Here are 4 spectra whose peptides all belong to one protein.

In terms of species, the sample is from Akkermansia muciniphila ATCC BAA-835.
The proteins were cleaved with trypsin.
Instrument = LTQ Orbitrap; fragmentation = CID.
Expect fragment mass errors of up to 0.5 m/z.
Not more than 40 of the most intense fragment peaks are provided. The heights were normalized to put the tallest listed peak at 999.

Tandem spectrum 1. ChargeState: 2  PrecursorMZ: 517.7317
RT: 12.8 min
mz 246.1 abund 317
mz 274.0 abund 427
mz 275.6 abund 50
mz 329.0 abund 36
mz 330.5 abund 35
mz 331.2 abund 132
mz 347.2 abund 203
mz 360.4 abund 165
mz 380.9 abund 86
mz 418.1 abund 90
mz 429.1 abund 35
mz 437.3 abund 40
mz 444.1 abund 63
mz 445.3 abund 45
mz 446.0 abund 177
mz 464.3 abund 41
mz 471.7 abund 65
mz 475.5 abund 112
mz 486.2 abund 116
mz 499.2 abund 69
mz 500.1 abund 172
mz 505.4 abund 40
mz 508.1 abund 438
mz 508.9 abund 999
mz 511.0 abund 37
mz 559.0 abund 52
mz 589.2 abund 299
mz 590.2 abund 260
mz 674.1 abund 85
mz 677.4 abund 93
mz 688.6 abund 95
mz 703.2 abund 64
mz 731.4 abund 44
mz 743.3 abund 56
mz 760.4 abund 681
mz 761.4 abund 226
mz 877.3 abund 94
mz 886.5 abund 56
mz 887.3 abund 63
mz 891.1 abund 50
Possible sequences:
1. C(+57.02)DAVAEDVR (prob. 0.95)
Matched peaks:
| m/z | ion |
|---|---|
| 274.0 | y2 |
| 589.2 | y5 |
| 688.6 | y6 |
| 347.2 | b3 |
| 446.0 | b4 |
| 329.0 | b3-H2O |
| 499.2 | b5-H2O |
| 743.3 | b7-H2O |
| 418.1 | a4 |
| 508.9 | parent-H2O²⁺ |

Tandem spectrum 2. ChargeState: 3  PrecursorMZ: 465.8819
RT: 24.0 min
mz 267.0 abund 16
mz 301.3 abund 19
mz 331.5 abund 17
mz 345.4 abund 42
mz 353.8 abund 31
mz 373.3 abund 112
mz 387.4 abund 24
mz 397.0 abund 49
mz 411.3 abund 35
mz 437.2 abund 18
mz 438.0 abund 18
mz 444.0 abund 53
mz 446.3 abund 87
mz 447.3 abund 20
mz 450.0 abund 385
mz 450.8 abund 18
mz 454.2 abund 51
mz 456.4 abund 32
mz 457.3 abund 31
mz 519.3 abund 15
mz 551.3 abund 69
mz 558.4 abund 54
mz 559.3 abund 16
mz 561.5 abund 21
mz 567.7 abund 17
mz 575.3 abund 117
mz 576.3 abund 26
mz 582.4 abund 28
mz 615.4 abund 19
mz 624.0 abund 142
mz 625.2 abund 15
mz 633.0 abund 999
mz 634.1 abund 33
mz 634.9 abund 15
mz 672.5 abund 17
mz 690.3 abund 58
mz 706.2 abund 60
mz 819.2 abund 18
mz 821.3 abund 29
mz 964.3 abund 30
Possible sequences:
1. MYHEEMESLVK (prob. 0.99)
Matched peaks:
| m/z | ion |
|---|---|
| 446.3 | y4 |
| 575.3 | y5 |
| 353.8 | y6²⁺ |
| 964.3 | y8 |
| 551.3 | y9²⁺ |
| 633.0 | y10²⁺ |
| 690.3 | b5 |
| 821.3 | b6 |
| 411.3 | b6²⁺ |
| 558.4 | y5-NH3 |
| 624.0 | y10-H2O²⁺ |
| 447.3 | y4 isotope |
| 559.3 | y5-NH3 isotope |
| 576.3 | y5 isotope |

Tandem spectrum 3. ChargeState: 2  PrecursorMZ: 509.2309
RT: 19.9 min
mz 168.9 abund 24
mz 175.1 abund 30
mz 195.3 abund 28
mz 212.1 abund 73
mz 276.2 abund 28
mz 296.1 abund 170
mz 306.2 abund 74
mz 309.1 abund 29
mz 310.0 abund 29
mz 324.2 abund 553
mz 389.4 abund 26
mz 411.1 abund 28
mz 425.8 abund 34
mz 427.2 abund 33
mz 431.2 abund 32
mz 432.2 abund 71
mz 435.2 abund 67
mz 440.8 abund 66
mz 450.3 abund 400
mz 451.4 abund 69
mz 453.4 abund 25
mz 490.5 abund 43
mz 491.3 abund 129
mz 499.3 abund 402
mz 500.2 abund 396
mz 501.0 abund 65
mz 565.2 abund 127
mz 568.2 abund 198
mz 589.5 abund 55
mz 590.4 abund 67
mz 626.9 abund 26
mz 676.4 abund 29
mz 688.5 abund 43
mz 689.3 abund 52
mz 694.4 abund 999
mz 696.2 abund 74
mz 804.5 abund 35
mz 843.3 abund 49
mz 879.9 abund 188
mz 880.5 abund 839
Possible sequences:
1. HWEDGAFR (prob. 0.99)
Matched peaks:
| m/z | ion |
|---|---|
| 175.1 | y1 |
| 450.3 | y4 |
| 565.2 | y5 |
| 694.4 | y6 |
| 880.5 | y7 |
| 440.8 | y7²⁺ |
| 324.2 | b2 |
| 568.2 | b4 |
| 696.2 | b6 |
| 843.3 | b7 |
| 676.4 | y6-H2O |
| 306.2 | b2-H2O |
| 435.2 | b3-H2O |
| 296.1 | a2 |
| 451.4 | y4 isotope |

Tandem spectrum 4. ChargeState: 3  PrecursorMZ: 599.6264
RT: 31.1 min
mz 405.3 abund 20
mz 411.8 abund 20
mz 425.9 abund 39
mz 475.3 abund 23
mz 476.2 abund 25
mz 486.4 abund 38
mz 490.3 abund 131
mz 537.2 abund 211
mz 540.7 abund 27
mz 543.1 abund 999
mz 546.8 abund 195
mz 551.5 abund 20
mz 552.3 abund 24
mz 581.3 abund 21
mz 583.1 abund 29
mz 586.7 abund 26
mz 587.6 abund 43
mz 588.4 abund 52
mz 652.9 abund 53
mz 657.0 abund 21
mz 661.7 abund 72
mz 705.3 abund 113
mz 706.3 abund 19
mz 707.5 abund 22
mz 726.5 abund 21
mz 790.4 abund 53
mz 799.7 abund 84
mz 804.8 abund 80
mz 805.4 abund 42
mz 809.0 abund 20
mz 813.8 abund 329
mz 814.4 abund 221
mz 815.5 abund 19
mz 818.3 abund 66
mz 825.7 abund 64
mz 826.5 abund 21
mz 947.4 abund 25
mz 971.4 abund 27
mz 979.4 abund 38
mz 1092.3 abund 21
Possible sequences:
1. GLPWHC(+57.02)VELTEEQAK (prob. 0.99)
Matched peaks:
| m/z | ion |
|---|---|
| 475.3 | y4 |
| 705.3 | y6 |
| 818.3 | y7 |
| 947.4 | y8 |
| 813.8 | y13²⁺ |
| 543.1 | y13³⁺ |
| 425.9 | b7²⁺ |
| 979.4 | b8 |
| 490.3 | b8²⁺ |
| 1092.3 | b9 |
| 546.8 | b9²⁺ |
| 661.7 | b11²⁺ |
| 726.5 | b12²⁺ |
| 790.4 | b13²⁺ |
| 825.7 | b14²⁺ |
| 706.3 | y6 isotope |

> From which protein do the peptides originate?
Saccharopine dehydrogenase (Amuc_0148, B2ULU8).

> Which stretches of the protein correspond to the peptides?
CDAVAEDVR (40-48), HWEDGAFR (198-205), MYHEEMESLVK (230-240), GLPWHCVELTEEQAK (388-402).

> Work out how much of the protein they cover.
The peptides include 43 of the 409 residues of the protein (11%).